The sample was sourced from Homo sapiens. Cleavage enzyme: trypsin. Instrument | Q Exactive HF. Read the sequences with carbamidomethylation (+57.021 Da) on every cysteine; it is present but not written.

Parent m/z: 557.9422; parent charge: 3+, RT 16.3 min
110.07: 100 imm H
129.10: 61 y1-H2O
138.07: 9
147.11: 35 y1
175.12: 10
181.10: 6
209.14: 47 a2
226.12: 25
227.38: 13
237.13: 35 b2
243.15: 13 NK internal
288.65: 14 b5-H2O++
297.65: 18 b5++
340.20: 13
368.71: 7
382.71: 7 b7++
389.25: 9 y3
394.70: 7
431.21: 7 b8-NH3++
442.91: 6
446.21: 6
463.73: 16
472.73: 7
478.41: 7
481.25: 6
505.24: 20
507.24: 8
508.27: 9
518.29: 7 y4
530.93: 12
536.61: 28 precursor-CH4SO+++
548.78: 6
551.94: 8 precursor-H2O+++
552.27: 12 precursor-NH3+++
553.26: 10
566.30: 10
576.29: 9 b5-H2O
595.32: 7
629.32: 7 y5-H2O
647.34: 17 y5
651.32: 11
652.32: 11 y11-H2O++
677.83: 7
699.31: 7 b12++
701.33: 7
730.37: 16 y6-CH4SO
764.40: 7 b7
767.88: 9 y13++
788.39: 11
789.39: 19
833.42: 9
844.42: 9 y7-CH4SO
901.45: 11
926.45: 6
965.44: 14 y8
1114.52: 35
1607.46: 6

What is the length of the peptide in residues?
It contains 14 residues.

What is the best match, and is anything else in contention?
HVNKDLGNM(ox)EENKK
Match confidence: high, 99%

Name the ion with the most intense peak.
For m/z 110.07, the assignment is imm H: the immonium ion of histidine.

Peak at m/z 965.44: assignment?
m/z 965.44 is y8: the last 8 residues (GNMEENKK), charge 1+.

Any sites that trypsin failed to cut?
The peptide has 2, after K4 and K13.

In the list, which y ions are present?
y1, y3, y4, y5, y8 and y13.